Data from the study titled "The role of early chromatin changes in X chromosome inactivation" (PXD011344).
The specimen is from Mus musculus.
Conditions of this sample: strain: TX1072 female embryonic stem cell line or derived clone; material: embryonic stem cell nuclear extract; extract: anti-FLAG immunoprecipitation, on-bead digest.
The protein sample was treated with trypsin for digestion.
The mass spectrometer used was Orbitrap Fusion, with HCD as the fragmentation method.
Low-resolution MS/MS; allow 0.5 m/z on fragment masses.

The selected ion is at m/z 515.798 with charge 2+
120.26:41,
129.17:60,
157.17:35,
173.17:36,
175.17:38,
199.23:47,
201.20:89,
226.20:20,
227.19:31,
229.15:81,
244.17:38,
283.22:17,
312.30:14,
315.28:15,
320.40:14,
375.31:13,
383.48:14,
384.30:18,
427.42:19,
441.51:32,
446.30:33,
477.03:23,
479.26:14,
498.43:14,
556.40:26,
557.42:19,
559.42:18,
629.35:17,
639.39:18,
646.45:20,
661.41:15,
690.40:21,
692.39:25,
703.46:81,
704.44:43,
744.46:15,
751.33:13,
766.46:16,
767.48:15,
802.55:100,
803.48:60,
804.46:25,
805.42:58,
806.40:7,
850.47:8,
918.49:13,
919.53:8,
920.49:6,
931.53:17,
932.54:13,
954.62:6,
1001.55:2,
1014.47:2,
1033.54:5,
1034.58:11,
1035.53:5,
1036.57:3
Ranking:
#1 VEVGSIASLR, 99%
Mods: none
Calculated monoisotopic mass: 1029.5819 Da
Intensity explained: 44%
Backbone bonds with an ion: 8 of 9
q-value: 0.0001
Protein: RIKEN cDNA 2900026A02 gene (2900026A02Rik, A0A1B0GR85)
Location: 5-14
Neutral mass: 1029.581 Da
Peak assignments: 175.17 y1 +R, 375.31 y3 +SL, 446.30 y4 +A, 559.42 y5 +I, 646.45 y6 +S, 703.46 y7 +G, 802.55 y8 +V, 931.53 y9 +E, 229.15 b2 +VE, 157.17 y1-H2O, 201.20 a2, 704.44 y7 isotope, 803.48 y8 isotope, 932.54 y9 isotope